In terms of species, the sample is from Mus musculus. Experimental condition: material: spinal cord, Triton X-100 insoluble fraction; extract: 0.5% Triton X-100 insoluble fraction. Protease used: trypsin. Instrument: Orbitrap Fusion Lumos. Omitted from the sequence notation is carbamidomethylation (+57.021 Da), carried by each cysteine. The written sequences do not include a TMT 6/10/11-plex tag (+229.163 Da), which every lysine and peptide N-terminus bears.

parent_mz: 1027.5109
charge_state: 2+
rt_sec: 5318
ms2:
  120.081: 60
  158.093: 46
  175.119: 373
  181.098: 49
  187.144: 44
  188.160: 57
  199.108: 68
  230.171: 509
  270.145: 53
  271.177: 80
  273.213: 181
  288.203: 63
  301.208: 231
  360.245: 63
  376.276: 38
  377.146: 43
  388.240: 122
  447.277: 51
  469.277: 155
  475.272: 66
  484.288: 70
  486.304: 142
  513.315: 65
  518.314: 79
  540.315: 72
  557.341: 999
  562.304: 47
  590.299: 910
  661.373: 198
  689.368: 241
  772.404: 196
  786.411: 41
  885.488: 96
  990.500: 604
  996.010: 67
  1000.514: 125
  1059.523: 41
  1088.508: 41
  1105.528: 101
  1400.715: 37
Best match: ASSDVM(ox)LN(deam)GFGGDAPTLR
Estimated probability: 99%
PTMs: oxidation on M6 and deamidation on N8; Molecular formula: C84[13C]4H141N22[15N]O31S; Calculated monoisotopic mass: 2052.9989 Da; Mass error: +4.1 ppm; Explained intensity: 93%; Backbone bonds with an ion: 12 of 17; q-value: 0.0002; Protein match: Ankyrin-2 (Ank2, Q8C8R3); Residues: 1209-1226; Precursor neutral mass: 2053.007 Da
Marked peaks: y1 = 175.119; y2 = 288.203; y4 = 486.304; y5 = 557.341; y8 = 786.411; y10 = 990.500; y11 = 1105.528; b1 = 301.208; b2 = 388.240; b3 = 475.272; b4 = 590.299; b5 = 689.368; y1-NH3 = 158.093; y2-NH3 = 271.177; y4-NH3 = 469.277; y5-NH3 = 540.315; y11-NH3 = 1088.508; y14-CH4SO = 1400.715; b6-CH4SO = 772.404; b7-CH4SO = 885.488; b8-CH4SO = 1000.514; a1 = 273.213; a2 = 360.245; a3 = 447.277; a4 = 562.304; a5 = 661.373; int(PT-H2O) = 181.098; int(PT) = 199.108; int(APT) = 270.145; int(N(deam)GFG) = 377.146; imm. F = 120.081; intact tag = 230.171